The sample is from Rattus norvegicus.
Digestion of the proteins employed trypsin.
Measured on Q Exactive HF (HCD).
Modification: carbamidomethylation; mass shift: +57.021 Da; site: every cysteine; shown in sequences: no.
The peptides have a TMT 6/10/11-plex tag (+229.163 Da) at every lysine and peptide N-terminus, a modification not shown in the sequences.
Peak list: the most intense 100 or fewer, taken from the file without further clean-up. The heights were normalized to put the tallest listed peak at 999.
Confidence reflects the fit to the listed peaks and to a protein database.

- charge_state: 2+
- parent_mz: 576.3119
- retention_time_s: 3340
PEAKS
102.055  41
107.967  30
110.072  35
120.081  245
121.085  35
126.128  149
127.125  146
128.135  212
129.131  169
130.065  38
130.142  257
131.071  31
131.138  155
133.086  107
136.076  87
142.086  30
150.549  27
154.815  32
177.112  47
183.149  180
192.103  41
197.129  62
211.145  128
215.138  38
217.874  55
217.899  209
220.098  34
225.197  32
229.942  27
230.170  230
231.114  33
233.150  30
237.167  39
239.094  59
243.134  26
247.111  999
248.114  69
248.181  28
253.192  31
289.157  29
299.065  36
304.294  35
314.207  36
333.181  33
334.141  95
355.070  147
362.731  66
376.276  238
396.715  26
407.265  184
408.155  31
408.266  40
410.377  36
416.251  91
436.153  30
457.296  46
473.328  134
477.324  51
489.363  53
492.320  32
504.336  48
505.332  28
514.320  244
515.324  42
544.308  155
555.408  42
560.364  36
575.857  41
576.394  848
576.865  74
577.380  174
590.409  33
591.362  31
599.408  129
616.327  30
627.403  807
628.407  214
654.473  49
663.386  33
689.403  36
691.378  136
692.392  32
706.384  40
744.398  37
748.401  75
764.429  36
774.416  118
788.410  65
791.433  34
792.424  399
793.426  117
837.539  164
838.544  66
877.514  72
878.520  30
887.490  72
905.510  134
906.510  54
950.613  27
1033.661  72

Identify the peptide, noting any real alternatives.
{"WQFTLPM": "95%"}

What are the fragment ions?
y2 247.111
b4 792.424
reporter 130.142
imm. F 120.081
cleaved tag 230.170
reporter 128.135
reporter 129.131
reporter 131.138
b2 544.308
reporter 126.128
reporter 127.125
b3 691.378
b5 905.510
b4-18 774.416
b4+i 793.426
b1 416.251
a5 877.514
y2+i 248.114
b5+i 906.510
a4 764.429
imm. F+i 121.085
a3 663.386
a5+i 878.520

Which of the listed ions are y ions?
y2.

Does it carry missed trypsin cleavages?
None.

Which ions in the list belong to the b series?
b1, b2, b3, b4 and b5.

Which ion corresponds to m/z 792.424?
m/z 792.424, ion b4, the first 4 residues (WQFT), charge 1+.